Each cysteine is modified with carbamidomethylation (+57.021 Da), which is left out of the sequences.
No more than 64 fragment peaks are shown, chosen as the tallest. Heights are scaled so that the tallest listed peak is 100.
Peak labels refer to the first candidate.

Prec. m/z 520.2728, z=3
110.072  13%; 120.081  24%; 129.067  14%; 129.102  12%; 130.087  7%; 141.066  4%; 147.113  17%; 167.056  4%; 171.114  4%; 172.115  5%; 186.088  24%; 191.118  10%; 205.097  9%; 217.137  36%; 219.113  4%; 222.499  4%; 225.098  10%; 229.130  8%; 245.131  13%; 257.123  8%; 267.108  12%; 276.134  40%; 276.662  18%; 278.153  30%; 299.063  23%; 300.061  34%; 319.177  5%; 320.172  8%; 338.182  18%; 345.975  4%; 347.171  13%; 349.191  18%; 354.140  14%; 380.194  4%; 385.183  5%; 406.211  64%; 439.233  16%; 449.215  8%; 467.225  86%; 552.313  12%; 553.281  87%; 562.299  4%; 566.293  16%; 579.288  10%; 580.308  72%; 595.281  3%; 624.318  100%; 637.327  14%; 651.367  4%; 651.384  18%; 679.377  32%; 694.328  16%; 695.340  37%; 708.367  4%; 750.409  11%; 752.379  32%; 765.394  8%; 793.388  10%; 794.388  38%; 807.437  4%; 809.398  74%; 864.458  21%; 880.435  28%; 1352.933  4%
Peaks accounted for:
mz,ion
624.32,y6
553.28,y5
467.23,b4
809.40,y9
580.31,b5
406.21,y4
276.13,internal AFG
752.38,y8
679.38,b6
278.15,y2
880.44,y10
120.08,immonium F
186.09,internal AGG
864.46,b9
651.38,a6
338.18,b3
349.19,y3
147.11,y1
439.23,a4
129.07,internal AG
354.14,internal SHE
110.07,immonium H
347.17,internal GAAF
267.11,internal HE
552.31,a5
129.10,y1-H2O
750.41,b7
225.10,internal SH
191.12,internal AF-CO
205.10,internal FG
257.12,internal AGGA
320.17,b3-H2O
449.22,b4-H2O
130.09,y1-NH3
219.11,internal AF
380.19,internal HEI
171.11,internal VA
562.30,b5-H2O
807.44,b8
Top candidate: LSHEIVAGGAAFGAMK (confidence 99%)
PTMs: none
Calculated monoisotopic mass: 1557.7973 Da
Cleavages seen: 13 of 15
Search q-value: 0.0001
Neutral mass: 1557.797 Da

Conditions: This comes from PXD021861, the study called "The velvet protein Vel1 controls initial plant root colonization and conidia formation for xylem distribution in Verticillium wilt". Sampled organism(s): Verticillium dahliae JR2. Sample details: strain: JR2; material: mycelium; medium: potato dextrose medium; time: 72 h growth; extract: GFP-Trap affinity pull-down. The peptides come from proteins digested with trypsin. Data acquired on Q Exactive HF. Peaks come from MaxQuant's processed lists, in which most multiply charged fragments are given as 1+.